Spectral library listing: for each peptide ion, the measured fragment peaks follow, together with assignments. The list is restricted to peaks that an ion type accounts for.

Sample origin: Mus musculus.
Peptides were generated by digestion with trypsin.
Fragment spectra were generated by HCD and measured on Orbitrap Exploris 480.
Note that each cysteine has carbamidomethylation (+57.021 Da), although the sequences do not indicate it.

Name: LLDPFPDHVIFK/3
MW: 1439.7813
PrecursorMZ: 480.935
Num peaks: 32
120.0808 572 immonium F
129.1028 128 y1-H2O
130.0865 87 y1-NH3
147.1127 158 y1
185.0918 215 DP-CO internal
199.1808 832 a2
201.1232 44 LD-CO internal
213.0877 226 DP internal
217.1338 507 PF-CO internal
227.1754 243 b2
229.1182 56 LD internal
245.1290 253 PF internal
294.1818 173 y2
326.1727 31 LDP internal
342.2031 34 b3
350.1450 53 PDH internal
360.1572 86 DPF internal
407.2657 74 y3
428.2403 284 y7++
449.2130 135 PDHV internal
501.7720 163 y8++
550.2984 189 y9++
562.2991 131 PDHVI internal
607.8189 58 y10++
608.3187 68 y10++ isotope
643.3897 123 y5
693.3318 32 PFPDHV internal
758.4163 78 y6
837.4691 40 y7-H2O
855.4716 999 y7
1002.5463 112 y8
1099.5966 57 y9
Match probability: 99%

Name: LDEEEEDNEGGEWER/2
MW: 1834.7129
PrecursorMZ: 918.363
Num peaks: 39
175.1189 282 y1
187.0713 88 EG internal
201.1234 150 a2
217.0819 76 DE-CO internal
229.1180 519 b2
231.0971 47 EE-CO internal
241.0811 182 EE-H2O internal
245.0768 216 DE internal
259.0920 261 EE internal
304.1620 228 y2
356.1092 65 DEE-H2O internal
358.1607 273 b3
370.1252 113 EEE-H2O internal
374.1195 160 DEE internal
388.1370 111 EEE internal
459.2074 86 a4
469.1915 83 b4-H2O
487.2031 217 b4
490.2359 363 y3
503.1631 138 DEEE internal
598.2357 93 b5-H2O
616.2439 105 b5
619.2866 112 y4
676.3027 330 y5
733.3270 999 y6
844.3526 89 y7-H2O
860.3147 62 b7
862.3706 450 y7
976.4081 470 y8
1091.4409 796 y9
1202.4727 144 y10-H2O
1220.4805 716 y10
1331.5105 99 y11-H2O
1332.5132 145 y11-H2O isotope
1349.5258 666 y11
1478.5665 330 y12
1589.6024 61 y13-H2O
1607.6223 89 y13
1722.6356 110 y14
Match probability: 99%

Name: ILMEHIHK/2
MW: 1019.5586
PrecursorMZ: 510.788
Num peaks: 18
110.0713 147 immonium H
129.1023 354 y1-H2O
130.0864 123 y1-NH3
147.1129 275 y1
199.1807 772 a2
227.1755 355 b2
266.1616 108 y2-H2O
284.1721 208 y2
397.7032 178 y6++
445.2411 79 y7-H2O++
454.2458 288 y7++
534.3174 160 y4
624.3196 137 b5
663.3579 205 y5
737.4022 72 b6
776.3842 116 y6-H2O
794.4000 999 y6
907.4825 343 y7
Match probability: 99%